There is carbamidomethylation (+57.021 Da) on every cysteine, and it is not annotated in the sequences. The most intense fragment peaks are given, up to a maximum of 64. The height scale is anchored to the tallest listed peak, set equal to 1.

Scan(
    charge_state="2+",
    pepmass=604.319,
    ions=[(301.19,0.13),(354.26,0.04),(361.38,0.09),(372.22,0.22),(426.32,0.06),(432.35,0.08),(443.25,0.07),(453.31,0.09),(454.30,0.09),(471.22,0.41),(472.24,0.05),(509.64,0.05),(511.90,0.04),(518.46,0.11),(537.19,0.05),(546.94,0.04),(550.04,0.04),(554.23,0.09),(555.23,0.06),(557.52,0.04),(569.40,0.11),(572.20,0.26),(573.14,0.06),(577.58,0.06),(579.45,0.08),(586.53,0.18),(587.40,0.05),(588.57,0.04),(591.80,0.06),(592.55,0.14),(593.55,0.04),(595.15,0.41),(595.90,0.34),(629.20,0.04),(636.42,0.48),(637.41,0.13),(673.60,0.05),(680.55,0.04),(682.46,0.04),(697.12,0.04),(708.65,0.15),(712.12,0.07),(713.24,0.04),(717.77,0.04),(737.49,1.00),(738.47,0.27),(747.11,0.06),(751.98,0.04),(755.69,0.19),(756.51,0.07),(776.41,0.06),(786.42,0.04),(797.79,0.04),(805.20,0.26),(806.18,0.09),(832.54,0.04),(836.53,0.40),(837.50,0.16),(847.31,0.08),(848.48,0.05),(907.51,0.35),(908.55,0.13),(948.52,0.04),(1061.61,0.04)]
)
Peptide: DGQAVTGFATLK
P(correct): 99%
Other candidates: none close
Matched intensity: 68%
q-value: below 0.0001
Neutral mass: 1206.623 Da
Order taken from the database: none
What each peak is: 301.19 -> b(3), 354.26 -> b(4)-H2O, 361.38 -> y(3), 372.22 -> b(4), 432.35 -> y(4), 443.25 -> a(5), 453.31 -> b(5)-H2O, 454.30 -> b(5)-NH3 or y(9)++, 471.22 -> b(5), 472.24 -> b(5) isotope, 518.46 -> y(10)++, 546.94 -> y(11)++, 554.23 -> b(6)-H2O, 572.20 -> b(6), 573.14 -> b(6) isotope, 579.45 -> y(5), 595.15 -> precursor-H2O++, 629.20 -> b(7), 636.42 -> y(6), 637.41 -> y(6) isotope, 737.49 -> y(7), 738.47 -> y(7) isotope, 776.41 -> b(8), 836.53 -> y(8), 837.50 -> y(8) isotope, 847.31 -> b(9), 848.48 -> b(9) isotope, 907.51 -> y(9), 908.55 -> y(9) isotope, 948.52 -> b(10), 1061.61 -> b(11)

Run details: Species: Magallana gigas. The sample: material: gill mitochondria; extract: phosphoprotein-enriched mitochondrial proteins. Protease: trypsin. Fragments were measured at unit resolution, so match them within 0.5 m/z.